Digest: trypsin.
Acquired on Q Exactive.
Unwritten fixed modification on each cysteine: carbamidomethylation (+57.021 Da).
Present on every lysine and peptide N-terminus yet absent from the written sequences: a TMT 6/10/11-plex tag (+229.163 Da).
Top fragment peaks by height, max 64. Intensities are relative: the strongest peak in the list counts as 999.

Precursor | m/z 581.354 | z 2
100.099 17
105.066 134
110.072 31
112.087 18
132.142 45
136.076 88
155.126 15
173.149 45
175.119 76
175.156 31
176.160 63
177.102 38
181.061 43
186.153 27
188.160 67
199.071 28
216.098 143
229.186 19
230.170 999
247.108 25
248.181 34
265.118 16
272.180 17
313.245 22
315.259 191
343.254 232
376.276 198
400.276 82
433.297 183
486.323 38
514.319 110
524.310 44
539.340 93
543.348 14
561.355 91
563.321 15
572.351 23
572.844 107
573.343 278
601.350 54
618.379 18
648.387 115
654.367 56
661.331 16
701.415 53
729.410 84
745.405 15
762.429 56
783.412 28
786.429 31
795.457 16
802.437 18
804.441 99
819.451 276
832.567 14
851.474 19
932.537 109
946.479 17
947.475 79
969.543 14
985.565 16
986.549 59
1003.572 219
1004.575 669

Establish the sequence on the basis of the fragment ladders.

Converting the precursor at m/z 581.354 (2+) to neutral mass gives 1160.693 Da.

y ladder from the C-terminus, baseline water + proton = 19.018:
y1 376.276: +357.258 = K(+229.16)
y2 433.297: +57.021 = G
y3 561.355: +128.058 = Q
y4 648.387: +87.032 = S
y5 762.429: +114.042 = N
y6 819.451: +57.022 = G
What is left from the last y ion to MH+: 342.25 = L/I with the terminal +229.16

b series, N-terminal end first, starting from the mass of a proton (1.007):
b1 343.254: +342.247 = L/I with the terminal +229.16
b2 400.276: +57.022 = G
b3 514.319: +114.043 = N
b4 601.350: +87.031 = S
b5 729.410: +128.060 = Q
b6 786.429: +57.019 = G
From the end of the b ladder to the whole peptide (MH+, less water): 357.26 = K(+229.16)

The peptide comes out as LGNSQGK, calculated mass 1160.692 Da. Telling L from I takes more than these masses.

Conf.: 99%
Assignments: 230.17 is tag ion | 315.26 is a1 | 343.25 is b1 | 376.28 is y1 | 400.28 is b2 | 433.30 is y2 | 486.32 is a3 | 514.32 is b3 | 543.35 is y3-H2O | 561.36 is y3 | 572.35 is prec-H2O²⁺ | 572.84 is prec-NH3²⁺ | 601.35 is b4 | 648.39 is y4 | 701.42 is a5 | 729.41 is b5 | 745.41 is y5-NH3 | 762.43 is y5 | 786.43 is b6 | 819.45 is y6